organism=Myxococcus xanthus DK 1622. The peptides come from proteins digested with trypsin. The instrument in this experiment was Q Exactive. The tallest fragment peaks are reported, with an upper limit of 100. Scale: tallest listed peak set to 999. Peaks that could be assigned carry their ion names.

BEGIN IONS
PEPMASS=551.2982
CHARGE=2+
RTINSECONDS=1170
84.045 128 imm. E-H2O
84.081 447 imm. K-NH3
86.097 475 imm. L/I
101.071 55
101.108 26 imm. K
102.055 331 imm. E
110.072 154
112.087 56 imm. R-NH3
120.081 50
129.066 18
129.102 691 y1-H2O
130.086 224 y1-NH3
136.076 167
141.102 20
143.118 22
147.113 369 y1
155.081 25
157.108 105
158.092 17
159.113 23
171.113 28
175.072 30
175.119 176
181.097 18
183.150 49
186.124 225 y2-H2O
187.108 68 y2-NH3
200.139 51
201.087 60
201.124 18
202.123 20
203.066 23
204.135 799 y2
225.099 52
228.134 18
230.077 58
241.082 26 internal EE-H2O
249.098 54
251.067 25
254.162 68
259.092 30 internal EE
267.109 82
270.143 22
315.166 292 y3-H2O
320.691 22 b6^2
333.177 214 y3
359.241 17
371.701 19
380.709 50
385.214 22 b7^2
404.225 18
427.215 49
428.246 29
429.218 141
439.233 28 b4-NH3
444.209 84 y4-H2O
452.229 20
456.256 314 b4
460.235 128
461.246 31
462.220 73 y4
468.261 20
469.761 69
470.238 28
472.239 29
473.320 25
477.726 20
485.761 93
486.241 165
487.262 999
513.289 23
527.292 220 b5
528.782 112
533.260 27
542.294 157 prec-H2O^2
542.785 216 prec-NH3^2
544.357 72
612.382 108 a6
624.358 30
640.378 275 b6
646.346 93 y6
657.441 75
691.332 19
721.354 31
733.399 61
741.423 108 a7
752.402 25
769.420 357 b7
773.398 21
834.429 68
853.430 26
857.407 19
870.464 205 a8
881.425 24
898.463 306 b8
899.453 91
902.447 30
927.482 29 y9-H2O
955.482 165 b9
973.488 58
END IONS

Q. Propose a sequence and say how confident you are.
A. {"RLADAIEEGK": 0.99}

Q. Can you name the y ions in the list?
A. y1, y2, y3, y4 and y6.